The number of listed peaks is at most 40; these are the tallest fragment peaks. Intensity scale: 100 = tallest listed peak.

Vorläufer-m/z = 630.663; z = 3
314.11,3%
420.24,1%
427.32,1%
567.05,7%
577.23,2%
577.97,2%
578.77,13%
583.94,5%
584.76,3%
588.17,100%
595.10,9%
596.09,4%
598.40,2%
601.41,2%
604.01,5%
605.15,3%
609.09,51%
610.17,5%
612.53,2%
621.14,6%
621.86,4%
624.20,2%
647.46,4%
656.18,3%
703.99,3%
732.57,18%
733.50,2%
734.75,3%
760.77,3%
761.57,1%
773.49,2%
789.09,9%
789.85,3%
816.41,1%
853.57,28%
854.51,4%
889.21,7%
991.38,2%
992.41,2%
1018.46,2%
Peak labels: 314.11 = b3, 595.10 = y10-H2O(2+) or y10-NH3(2+), 604.01 = y10(2+), 647.46 = y11(2+), 703.99 = y12(2+), 732.57 = y13(2+), 789.09 = y14(2+), 853.57 = y15(2+), 889.21 = y16(2+)
Best match: LAEIGLSLSQEDEKTKE
Reliability: 90%
PTMs: none
Chemical formula: C80H136N20O32
Matched intensity: 26%
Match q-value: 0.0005
Species: Eubacterium limosum
Neutral mass: 1888.967 Da

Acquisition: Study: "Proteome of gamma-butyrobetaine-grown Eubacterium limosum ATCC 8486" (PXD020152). Species sampled: Eubacterium limosum. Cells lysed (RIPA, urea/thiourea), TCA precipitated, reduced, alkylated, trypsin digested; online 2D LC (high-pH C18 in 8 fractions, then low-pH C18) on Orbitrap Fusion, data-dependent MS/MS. Experimental condition: strain: ATCC 8486; genome: CP019962.1; material: cells; treatment: gamma-butyrobetaine as growth substrate; dose: 50 mM; medium: defined anaerobic low salt medium. Protease: trypsin. These spectra were measured on Orbitrap Fusion. MS2 resolution: low (0.5 m/z tolerance).